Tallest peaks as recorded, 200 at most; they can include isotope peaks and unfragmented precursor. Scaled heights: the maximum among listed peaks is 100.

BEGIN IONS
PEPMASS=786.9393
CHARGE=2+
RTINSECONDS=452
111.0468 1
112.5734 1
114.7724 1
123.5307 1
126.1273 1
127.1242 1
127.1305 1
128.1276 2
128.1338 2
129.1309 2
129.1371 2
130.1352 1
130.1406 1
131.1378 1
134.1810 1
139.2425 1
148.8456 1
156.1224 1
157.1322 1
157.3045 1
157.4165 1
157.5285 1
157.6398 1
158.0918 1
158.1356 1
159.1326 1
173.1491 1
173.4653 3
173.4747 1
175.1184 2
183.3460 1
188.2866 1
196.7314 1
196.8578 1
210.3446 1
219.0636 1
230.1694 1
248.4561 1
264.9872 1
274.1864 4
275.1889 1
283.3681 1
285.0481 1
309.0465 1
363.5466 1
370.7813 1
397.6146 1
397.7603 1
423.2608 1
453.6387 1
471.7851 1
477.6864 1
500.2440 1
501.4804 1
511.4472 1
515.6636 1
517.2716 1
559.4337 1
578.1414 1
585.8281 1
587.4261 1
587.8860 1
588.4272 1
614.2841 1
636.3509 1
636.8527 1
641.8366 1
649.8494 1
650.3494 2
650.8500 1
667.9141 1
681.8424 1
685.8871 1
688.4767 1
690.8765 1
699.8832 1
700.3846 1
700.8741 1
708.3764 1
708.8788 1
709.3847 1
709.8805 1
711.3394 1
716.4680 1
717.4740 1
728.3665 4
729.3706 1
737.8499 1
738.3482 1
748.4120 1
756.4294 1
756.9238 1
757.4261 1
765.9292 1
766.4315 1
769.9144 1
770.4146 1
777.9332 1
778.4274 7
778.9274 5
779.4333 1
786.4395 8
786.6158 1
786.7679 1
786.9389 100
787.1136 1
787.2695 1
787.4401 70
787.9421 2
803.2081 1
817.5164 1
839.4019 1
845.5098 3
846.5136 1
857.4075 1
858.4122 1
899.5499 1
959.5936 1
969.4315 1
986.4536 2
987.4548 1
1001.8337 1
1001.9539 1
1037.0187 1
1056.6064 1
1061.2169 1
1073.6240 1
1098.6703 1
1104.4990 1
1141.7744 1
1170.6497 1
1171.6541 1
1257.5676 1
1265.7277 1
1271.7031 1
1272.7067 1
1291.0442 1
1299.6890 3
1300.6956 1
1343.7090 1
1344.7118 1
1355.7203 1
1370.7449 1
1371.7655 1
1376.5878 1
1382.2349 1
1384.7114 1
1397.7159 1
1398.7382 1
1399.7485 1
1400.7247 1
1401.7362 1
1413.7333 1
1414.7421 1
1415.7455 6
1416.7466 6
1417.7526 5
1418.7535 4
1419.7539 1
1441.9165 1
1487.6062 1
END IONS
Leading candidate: [+229.1629]-K[+229.1629]EEPNNEVR
Confidence: very high
Other candidates: none
PTMs: a TMT 6/10/11-plex tag on the N-terminus and a TMT 6/10/11-plex tag on K1
Molecular formula: C61[13C]8H115N17[15N]2O22
Calculated mass: 1571.8673 Da
Precursor error: -2.1 ppm
Intensity explained: 79%
Bond coverage: 8 of 8
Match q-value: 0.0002
Labelled peaks: 786.9389 -> parent++; 787.4401 -> parent++ isotope; 778.4274 -> parent-NH3++; 778.9274 -> parent-NH3++ isotope; 728.3665 -> y6; 274.1864 -> y2; 845.5098 -> b3; 1299.6890 -> b7; 787.9421 -> parent++ 2nd isotope; 175.1184 -> y1; 129.1371 -> reporter; 650.3494 -> b7++; 128.1338 -> reporter; 128.1276 -> reporter; 986.4536 -> y8; 129.1309 -> reporter; 699.8832 -> b8++; 716.4680 -> b2; 127.1242 -> reporter; 1300.6956 -> b7 isotope; 130.1406 -> reporter; 127.1305 -> reporter; 777.9332 -> parent-H2O++; 587.4261 -> b1; 230.1694 -> intact tag; 650.8500 -> b7++ isotope; 126.1273 -> reporter; 857.4075 -> y7; 131.1378 -> reporter; 700.3846 -> b8++ isotope; 1271.7031 -> a7; 729.3706 -> y6 isotope; 817.5164 -> a3; 846.5136 -> b3 isotope; 1170.6497 -> b6; 711.3394 -> y6-NH3; 987.4548 -> y8 isotope; 585.8281 -> b6++; 641.8366 -> b7-NH3++; 858.4122 -> y7 isotope; 1056.6064 -> b5; 779.4333 -> parent-NH3++ 2nd isotope; 275.1889 -> y2 isotope; 588.4272 -> b1 isotope; 614.2841 -> y5-NH3; 839.4019 -> y7-H2O; 517.2716 -> y4; 717.4740 -> b2 isotope; 1272.7067 -> a7 isotope; 500.2440 -> y4-NH3; 559.4337 -> a1; 688.4767 -> a2; 158.0918 -> y1-NH3; 690.8765 -> b8-H2O++; 471.7851 -> b4++; 1171.6541 -> b6 isotope; 969.4315 -> y8-NH3; 130.1352 -> reporter

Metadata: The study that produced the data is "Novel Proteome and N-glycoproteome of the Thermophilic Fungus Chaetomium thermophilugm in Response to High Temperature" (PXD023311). The sample was sourced from Thermochaetoides thermophila. The sample: strain: CGMCC 3.17990; material: mycelium; medium: CCM medium; time: 3 days growth; temperature: 30, 50 and 55 °C mixed in one TMT set; fraction: 3. The proteins were cleaved with trypsin. The instrument was Q Exactive Plus, and the fragmentation method was HCD.